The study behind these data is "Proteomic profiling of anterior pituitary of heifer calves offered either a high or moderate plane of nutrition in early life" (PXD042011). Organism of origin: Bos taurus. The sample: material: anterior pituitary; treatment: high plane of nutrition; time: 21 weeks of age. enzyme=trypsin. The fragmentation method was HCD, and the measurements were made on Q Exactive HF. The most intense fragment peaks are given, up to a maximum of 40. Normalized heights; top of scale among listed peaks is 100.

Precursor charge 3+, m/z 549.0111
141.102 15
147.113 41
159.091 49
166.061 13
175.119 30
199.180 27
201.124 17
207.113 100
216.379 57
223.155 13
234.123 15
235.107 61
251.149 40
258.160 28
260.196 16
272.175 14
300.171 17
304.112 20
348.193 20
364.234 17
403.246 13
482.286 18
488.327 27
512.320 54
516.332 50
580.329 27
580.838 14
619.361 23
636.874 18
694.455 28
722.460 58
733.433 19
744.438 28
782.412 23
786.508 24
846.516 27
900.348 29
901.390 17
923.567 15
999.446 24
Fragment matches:
y1 +K: 147.113
y2 +L: 260.196
y7: 786.508
y8 +H: 923.567
b4: 512.320
b6 +PI: 722.460
b10++: 580.329
b11++ +L: 636.874
a6: 694.455
Sequence: RELIPIHSVNLLLK, 99%
Chemical formula: C76H133N21O19
Calculated mass: 1644.0087 Da
Error: +1.7 ppm
Share of listed intensity explained: 24%
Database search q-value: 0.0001
Residues the ladder does not order: R1-I4, P5-I6, S8-N10
Probably mixed in: RVFLIDLNSTHGTFLGHIR, 4+, precursor 549.81. Ions: y1 175.119, b3 403.246, y4 482.286, b4 516.332, b6 744.438